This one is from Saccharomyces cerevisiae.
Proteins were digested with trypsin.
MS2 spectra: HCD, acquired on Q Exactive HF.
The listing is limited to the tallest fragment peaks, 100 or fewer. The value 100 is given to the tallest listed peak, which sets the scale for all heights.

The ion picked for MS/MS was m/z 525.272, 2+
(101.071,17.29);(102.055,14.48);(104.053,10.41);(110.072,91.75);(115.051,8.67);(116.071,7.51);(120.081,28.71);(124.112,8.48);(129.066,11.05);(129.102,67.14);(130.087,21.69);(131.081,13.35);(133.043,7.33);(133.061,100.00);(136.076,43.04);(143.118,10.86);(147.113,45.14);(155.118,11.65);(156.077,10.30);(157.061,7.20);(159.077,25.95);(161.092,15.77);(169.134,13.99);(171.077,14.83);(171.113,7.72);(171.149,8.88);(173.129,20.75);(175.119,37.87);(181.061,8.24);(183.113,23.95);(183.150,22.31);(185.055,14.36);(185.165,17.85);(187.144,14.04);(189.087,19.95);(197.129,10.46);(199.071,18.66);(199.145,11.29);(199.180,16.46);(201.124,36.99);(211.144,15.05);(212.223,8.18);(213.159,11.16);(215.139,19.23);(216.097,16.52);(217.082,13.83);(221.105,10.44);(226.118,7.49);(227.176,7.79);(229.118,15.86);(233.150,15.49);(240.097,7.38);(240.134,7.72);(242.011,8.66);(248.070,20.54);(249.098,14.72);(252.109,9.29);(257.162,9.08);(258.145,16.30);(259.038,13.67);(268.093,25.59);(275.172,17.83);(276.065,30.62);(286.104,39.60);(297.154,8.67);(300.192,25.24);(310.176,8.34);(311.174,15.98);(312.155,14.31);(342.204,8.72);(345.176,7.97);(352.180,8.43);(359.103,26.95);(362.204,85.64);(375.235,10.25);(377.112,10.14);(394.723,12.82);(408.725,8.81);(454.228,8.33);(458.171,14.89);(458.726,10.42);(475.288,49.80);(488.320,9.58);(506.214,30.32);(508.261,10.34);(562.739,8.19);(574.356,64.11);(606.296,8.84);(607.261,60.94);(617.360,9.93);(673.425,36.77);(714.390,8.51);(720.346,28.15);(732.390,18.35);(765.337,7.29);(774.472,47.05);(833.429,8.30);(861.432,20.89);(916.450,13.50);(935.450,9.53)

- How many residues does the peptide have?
  The peptide is 9 residues long.

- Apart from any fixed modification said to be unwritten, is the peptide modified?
  Yes, namely carbamidomethylation on C2.

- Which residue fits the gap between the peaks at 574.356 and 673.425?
  The observed gap, 99.069, agrees with the residue mass of valine (V), 99.068.

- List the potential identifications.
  {"DC(+57.02)TVVISQK": "probable, 90%"}

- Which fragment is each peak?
  147.113  y1
275.172  y2
362.204  y3
475.288  y4
574.356  y5
673.425  y6
774.472  y7
276.065  b2
377.112  b3
129.102  y1-H2O
130.087  y1-NH3
257.162  y2-H2O
258.145  y2-NH3
345.176  y3-NH3
359.103  b3-H2O
458.171  b4-H2O
248.070  a2
300.192  int(TVV)
101.071  Q immonium
133.043  C(cam) immonium

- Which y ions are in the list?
  y1, y2, y3, y4, y5, y6 and y7.